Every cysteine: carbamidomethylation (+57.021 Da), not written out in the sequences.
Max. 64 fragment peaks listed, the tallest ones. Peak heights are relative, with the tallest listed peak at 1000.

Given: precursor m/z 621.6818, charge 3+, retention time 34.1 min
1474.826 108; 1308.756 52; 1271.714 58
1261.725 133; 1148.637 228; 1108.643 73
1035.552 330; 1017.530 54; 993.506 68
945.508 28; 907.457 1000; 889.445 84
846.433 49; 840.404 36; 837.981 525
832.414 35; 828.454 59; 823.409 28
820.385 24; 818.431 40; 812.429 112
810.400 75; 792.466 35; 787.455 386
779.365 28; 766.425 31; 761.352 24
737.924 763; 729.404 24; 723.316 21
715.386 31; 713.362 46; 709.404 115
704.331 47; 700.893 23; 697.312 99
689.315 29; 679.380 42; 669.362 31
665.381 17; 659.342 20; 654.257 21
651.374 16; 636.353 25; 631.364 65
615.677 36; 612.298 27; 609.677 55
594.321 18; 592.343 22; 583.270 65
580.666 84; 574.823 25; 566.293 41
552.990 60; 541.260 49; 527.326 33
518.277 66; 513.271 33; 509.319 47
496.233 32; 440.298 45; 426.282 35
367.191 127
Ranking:
  STTVGK[Formyl]LLKPLNSEYGK, 0.90
PTMs: formylation on K6 | Bond coverage: 13 of 16 | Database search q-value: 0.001 | Source protein: Photosystem II reaction center protein H (psbH, P56780) | Position in protein: 16-32 | Protein's organism: Arabidopsis thaliana | Residues whose order the peaks leave open: S1-T2, Y15-K17
Fragment assignments:
* 367.19 = y(3)
* 496.23 = y(4)
* 518.28 = y(9)++
* 527.33 = b(10)++
* 541.26 = internal PLNSE
* 574.82 = y(10)++
* 583.27 = y(5)
* 615.68 = precursor-H2O+++
* 631.36 = y(11)++
* 697.31 = y(6)
* 700.89 = y(12)-NH3++
* 704.33 = internal PLNSEY
* 709.40 = y(12)++
* 715.39 = b(7)
* 729.40 = y(13)-NH3++
* 737.92 = y(13)++
* 787.46 = y(14)++
* 810.40 = y(7)
* 837.98 = y(15)++
* 889.45 = y(8)-H2O
* 907.46 = y(8)
* 1017.53 = y(9)-H2O
* 1035.55 = y(9)
* 1148.64 = y(10)
* 1261.73 = y(11)
* 1474.83 = y(13)

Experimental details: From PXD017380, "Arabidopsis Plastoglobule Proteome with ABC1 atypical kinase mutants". This one is from Arabidopsis thaliana. Sample conditions: strain: Col-0; time: 2.5 weeks growth; medium: soil, 16 hour photoperiod. The sample was digested using trypsin. Tandem mass spectra were obtained on Q Exactive.